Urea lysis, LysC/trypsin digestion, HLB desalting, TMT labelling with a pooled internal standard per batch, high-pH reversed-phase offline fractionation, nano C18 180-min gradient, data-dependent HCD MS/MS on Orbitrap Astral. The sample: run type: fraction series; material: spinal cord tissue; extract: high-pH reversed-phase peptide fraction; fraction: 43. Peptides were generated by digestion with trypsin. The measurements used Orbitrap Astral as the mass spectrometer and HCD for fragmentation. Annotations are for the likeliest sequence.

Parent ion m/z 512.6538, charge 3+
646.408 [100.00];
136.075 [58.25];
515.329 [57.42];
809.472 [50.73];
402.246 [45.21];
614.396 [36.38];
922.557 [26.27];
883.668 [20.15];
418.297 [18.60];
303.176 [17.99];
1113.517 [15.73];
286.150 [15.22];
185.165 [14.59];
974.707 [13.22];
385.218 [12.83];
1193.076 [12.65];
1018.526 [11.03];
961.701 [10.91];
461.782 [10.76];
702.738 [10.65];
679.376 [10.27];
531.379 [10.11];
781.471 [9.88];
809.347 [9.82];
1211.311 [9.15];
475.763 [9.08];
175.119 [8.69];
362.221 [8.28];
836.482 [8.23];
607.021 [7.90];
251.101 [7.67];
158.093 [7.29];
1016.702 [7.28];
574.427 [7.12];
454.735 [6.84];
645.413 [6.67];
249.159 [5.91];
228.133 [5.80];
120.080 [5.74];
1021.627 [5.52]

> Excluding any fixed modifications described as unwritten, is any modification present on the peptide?
Yes, this peptide has a TMTpro tag on the N-terminus.

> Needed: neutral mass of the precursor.
1534.940 Da, found by subtracting 1.00728 from the m/z and multiplying the difference by 3.

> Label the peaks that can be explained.
y1 +R at 175.119; y3 +GA at 303.176; y4 +V at 402.246; y5 +I at 515.329; y6 +V at 614.396; b1 +[TMTpro]-L at 418.297; b2 +L at 531.379; b3 +D at 646.408; b4 +Y at 809.472; b5 +L at 922.557; b6 +V at 1021.627; y1-NH3 at 158.093; y3-NH3 at 286.150; y4-NH3 at 385.218; internal VGA at 228.133; immonium Y at 136.075

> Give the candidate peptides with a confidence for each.
* [TMTpro]-LLDYLVIVGAR: 0.99